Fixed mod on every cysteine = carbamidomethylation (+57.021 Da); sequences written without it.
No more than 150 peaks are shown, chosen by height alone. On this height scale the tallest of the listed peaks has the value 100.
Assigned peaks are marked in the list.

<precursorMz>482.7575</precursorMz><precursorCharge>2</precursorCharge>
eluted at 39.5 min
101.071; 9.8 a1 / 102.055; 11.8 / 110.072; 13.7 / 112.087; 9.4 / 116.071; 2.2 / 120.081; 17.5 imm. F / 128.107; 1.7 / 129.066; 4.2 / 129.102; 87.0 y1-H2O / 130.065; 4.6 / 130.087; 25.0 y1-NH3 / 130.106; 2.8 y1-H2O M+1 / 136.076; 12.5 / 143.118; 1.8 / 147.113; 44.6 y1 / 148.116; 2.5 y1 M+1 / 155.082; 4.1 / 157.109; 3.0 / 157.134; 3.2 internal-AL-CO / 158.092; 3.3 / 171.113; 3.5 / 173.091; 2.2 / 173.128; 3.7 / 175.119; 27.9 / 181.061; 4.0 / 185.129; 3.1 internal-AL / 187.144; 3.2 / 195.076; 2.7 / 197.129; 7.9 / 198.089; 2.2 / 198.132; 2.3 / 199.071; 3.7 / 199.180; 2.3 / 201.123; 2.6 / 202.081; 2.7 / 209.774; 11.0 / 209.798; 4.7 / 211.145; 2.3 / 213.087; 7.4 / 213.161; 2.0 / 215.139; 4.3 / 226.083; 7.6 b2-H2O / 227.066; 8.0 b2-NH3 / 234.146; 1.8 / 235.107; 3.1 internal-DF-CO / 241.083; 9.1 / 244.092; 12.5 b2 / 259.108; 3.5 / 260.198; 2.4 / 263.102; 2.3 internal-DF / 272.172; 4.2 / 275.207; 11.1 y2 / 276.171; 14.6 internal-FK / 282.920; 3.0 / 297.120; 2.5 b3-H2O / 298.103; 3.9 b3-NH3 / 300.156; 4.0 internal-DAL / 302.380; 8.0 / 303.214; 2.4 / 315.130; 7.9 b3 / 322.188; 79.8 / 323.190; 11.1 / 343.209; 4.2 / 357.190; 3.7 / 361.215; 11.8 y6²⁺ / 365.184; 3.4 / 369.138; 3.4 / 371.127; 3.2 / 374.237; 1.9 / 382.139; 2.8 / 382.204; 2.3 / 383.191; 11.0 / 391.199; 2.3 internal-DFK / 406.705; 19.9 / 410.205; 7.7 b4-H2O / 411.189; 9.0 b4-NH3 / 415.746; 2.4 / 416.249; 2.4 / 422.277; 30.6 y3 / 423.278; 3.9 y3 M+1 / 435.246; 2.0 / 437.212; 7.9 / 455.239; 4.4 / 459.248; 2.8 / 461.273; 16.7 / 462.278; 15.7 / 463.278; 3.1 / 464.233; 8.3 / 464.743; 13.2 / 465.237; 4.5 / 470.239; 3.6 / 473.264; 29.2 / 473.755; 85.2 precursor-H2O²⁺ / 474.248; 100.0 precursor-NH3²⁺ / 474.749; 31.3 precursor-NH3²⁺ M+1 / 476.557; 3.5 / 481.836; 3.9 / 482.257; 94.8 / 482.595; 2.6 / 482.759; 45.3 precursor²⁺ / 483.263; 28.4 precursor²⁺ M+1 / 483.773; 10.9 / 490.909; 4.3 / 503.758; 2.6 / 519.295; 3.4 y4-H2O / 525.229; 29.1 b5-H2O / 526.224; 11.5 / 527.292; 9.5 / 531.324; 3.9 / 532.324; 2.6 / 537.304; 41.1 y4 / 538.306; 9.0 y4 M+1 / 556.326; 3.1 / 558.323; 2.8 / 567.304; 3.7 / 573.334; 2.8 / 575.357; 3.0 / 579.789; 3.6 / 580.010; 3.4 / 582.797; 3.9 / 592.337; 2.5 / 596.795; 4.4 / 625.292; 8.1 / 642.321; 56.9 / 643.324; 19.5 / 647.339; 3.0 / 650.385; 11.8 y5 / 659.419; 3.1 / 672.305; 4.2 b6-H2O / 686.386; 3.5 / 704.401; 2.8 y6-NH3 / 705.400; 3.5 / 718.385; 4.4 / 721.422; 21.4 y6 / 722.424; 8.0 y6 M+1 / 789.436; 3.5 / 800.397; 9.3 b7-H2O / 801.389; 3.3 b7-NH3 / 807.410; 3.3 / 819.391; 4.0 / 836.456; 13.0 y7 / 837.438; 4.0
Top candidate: QDALDFKK
How sure: secure, 99%
Mods: none; Elemental formula: C43H69N11O14; Calculated monoisotopic mass: 963.5025 Da; Backbone bonds with an ion: 7 of 7; Protein's organism: Homo sapiens; Observed mass: 963.500 Da; Residues whose order the peaks leave open: none

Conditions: The sample was prepared from Homo sapiens. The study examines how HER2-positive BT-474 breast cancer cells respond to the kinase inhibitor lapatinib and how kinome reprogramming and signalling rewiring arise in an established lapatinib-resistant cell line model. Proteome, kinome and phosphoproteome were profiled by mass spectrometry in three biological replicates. Recorded for this sample: material: cultured breast cancer cells; fraction: 01. The proteins were cleaved with trypsin. Ions fragmented via HCD.